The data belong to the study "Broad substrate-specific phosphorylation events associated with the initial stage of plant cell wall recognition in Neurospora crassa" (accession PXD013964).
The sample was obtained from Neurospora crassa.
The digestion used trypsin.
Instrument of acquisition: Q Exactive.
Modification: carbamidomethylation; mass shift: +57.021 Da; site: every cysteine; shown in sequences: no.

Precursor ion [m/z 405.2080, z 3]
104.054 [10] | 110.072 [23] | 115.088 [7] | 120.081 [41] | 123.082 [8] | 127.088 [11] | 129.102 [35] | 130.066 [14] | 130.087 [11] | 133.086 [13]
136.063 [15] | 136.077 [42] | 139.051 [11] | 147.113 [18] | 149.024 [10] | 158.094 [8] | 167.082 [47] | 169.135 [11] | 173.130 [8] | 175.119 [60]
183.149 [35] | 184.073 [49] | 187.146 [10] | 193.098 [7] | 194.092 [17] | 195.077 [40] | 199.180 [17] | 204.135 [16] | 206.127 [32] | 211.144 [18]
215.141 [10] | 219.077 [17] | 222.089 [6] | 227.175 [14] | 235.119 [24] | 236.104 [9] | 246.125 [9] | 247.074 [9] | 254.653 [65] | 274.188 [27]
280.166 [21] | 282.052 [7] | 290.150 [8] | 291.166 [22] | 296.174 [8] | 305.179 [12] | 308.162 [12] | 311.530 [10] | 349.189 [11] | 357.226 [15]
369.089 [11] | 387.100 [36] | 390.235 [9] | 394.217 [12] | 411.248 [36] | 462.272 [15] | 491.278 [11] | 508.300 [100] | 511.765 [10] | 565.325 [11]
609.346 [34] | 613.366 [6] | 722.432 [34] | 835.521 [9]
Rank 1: NS(+79.97)PLLTPHVR
Confidence: confident, 99%
Modifications: phosphorylation on S2
Theoretical neutral mass: 1212.6016 Da
Error: +0.5 ppm
Intensity explained: 51%
Protein: non-specific serine/threonine protein kinase (stk-30, Q7RX41)
Protein positions: 130-139
Taxon: Neurospora crassa
Neutral mass: 1212.602 Da
Order not fixed by the main ion series: N1-S2
Matched peaks: y4 508.300, y4^2 254.653, y1 175.119, b2-98 184.073, y3 411.248, internal PL-28 183.149, y5 609.346, y6 722.432, y3^2 206.127, y2 274.188, internal PH 235.119, immonium H 110.072, internal PL 211.144, internal LL-28 199.180, internal LL 227.175, y5^2 305.179, y3-17 394.217, y4-17 491.278, internal LT 215.141, internal LT-28 187.146, y8^3 311.530, y7 835.521, y1-17 158.094, y5-18^2 296.174, b2 282.052